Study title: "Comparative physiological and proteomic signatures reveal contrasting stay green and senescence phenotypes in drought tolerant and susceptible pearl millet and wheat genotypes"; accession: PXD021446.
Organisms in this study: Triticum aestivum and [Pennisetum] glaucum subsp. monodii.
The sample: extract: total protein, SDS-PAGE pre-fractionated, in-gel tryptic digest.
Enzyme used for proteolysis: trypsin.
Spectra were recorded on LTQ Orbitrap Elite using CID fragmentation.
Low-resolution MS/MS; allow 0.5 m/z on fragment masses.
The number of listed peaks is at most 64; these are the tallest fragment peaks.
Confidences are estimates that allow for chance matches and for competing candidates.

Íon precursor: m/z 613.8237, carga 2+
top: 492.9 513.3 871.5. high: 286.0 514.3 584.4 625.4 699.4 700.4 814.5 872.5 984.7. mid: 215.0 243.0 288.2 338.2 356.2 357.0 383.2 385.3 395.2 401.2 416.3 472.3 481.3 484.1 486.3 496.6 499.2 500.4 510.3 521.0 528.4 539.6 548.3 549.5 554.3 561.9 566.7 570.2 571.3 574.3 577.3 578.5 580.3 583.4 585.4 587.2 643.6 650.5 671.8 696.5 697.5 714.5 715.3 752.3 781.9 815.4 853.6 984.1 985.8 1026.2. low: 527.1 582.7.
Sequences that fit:
- EILGDDAPQLR: 0.99
PTMs: none; Elemental formula: C52H87N15O19; Monoisotopic mass: 1225.6303 Da; Precursor mass error: +2.1 ppm; Intensity explained: 72%; Bonds covered: 9 of 10; Observed mass: 1225.633 Da; Order taken from the database: L10-R11
Peaks accounted for: y2 at 288.2, b3-H2O at 338.2, b3 at 356.2, a4 at 385.3, y3 at 416.3, y9-H2O²⁺ at 484.1, y9²⁺ at 492.9, a5 at 500.4, b5-H2O at 510.3, y4 at 513.3, y4 M+1 at 514.3, b5 at 528.4, y10²⁺ at 549.5, y5 at 584.4, y5 M+1 at 585.4, b6-H2O at 625.4, b7-H2O at 696.5, b7-H2O M+1 at 697.5, y6 at 699.4, y6 M+1 at 700.4, b7 at 714.5, b7 M+1 at 715.3, y7 at 814.5, y7 M+1 at 815.4, y8-H2O at 853.6, y8 at 871.5, y8 M+1 at 872.5, y9 at 984.7, y9 M+1 at 985.8